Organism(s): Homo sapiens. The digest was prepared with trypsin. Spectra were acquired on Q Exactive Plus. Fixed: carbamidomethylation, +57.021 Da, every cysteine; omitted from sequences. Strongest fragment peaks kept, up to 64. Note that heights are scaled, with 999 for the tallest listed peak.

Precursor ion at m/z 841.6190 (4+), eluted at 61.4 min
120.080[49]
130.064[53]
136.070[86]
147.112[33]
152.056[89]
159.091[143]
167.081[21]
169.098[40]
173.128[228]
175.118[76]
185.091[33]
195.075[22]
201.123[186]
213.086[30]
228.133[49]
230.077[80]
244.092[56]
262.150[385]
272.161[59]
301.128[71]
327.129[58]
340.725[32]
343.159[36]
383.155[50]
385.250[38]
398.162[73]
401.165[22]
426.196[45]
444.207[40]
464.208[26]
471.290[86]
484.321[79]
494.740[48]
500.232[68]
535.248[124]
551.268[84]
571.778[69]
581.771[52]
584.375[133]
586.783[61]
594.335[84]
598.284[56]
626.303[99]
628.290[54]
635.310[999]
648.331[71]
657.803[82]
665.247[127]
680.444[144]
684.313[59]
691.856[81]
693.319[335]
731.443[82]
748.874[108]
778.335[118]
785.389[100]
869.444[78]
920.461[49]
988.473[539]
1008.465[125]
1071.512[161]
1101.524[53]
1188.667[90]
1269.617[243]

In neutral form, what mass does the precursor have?
Subtract 1.00728 from the m/z and multiply the result by 4: 3362.447 Da.

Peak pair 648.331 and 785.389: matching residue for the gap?
Between the peaks lies a gap of 137.058, matching histidine (H), for which the residue mass is 137.059.

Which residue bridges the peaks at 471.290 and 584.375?
Delta = 113.085; match: leucine or isoleucine (L/I) (residue mass 113.084).

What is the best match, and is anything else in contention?
KASALLFS(+79.97)S(+79.97)DEEDQWNIPASQTHLASDSR
Match probability: 99%

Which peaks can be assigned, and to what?
y1 = 175.118; y2 = 262.150; y4 = 464.208; y5 = 535.248; y6 = 648.331; y7 = 785.389; y10 = 1101.524; y10²⁺ = 551.268; y11²⁺ = 586.783; y12 = 1269.617; y12²⁺ = 635.310; y13²⁺ = 691.856; y14²⁺ = 748.874; b5 = 471.290; b6 = 584.375; b7 = 731.443; y12-H2O²⁺ = 626.303; int. PA = 169.098; int. NI = 228.133; int. DQ = 244.092; int. SAL = 272.161; int. WN = 301.128; imm F = 120.080; imm W = 159.091

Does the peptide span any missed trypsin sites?
1 skipped, after K1.

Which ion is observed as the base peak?
m/z 635.310 = y12²⁺; the last 12 residues (PASQTHLASDSR), charge 2+.

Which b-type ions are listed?
b5, b6 and b7.